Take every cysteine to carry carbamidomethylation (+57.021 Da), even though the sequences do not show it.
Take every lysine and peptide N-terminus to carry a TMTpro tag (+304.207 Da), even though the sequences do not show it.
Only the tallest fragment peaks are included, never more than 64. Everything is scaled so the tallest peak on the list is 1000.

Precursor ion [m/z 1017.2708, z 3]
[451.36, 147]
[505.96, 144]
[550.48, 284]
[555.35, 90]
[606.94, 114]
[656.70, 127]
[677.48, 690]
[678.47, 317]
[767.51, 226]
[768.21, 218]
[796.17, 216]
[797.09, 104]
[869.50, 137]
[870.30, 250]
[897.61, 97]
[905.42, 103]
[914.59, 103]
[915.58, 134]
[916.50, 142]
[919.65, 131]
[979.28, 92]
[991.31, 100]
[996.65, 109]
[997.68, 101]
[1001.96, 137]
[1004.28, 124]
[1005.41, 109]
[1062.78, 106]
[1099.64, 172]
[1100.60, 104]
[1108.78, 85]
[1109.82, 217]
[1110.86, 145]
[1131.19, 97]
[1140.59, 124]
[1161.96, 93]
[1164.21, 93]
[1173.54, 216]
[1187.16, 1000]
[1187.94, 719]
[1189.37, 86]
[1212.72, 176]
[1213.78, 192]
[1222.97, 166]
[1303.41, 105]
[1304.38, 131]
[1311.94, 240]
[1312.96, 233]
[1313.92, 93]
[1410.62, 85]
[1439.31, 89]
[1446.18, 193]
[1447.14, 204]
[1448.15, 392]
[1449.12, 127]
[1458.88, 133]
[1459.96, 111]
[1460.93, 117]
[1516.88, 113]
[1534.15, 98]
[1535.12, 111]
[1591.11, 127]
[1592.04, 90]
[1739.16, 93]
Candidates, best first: {"MTYQSIAIVFGPTLLKPEK with an M+1 precursor": "possible", "MTYQ[+0.9840]SIAIVFGPTLLKPEK": "unlikely"}
The extra dalton could be deamidation or an isotope peak.
Precursor neutral mass: 3048.791 Da (M+1 peak)
Annotated peaks (first sequence): 451.36: y1, 656.70: b9(2+), 677.48: y3, 678.47: y3 isotope, 767.51: y8(2+), 796.17: y9(2+), 869.50: y10(2+), 915.58: b5, 1099.64: b7, 1100.60: b7 isotope, 1109.82: y4, 1110.86: y4 isotope, 1187.16: b16(2+), 1212.72: b8, 1222.97: y5, 1458.88: b10, 1459.96: b10 isotope, 1534.15: y8, 1535.12: y8 isotope, 1591.11: y9, 1592.04: y9 isotope

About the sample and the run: The analysed material came from Homo sapiens. The sample: strain: HEK293A; material: cells; extract: streptavidin pulldown of biotinylated proteins; multiplexed conditions: Galphaq(Q209L)-TurboID, Galphaq(wild type)-TurboID, TurboID-CaaX control. Digested with trypsin. The instrument was Orbitrap Fusion, and the fragmentation method was CID. Fragments were measured at unit resolution, so match them within 0.5 m/z.